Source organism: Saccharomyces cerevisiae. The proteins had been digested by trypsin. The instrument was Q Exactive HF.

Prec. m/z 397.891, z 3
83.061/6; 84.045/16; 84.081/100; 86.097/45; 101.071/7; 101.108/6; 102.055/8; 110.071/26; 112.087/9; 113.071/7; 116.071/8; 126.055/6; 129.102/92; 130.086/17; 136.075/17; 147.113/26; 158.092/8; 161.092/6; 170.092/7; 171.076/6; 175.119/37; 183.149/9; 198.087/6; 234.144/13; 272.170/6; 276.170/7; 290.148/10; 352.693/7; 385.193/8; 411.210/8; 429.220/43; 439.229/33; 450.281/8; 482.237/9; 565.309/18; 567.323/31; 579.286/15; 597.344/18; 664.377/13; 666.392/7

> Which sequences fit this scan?
NRGTPVKYTR
How sure: 99%
Could also be: n/a

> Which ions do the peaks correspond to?
  84.081 K-NH3 immonium
  101.108 K immonium
  112.087 R-NH3 immonium
  136.075 Y immonium
  158.092 y1-NH3
  175.119 y1
  411.210 b4-H2O
  429.220 b4
  439.229 y3
  567.323 y4
  666.392 y5

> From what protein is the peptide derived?
Histone-lysine N-methyltransferase, H3 lysine-79 specific (DOT1, Q04089), residues 573 to 582.

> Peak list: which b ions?
b4.

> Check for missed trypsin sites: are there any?
Total missed: 2 (after R2 and K7).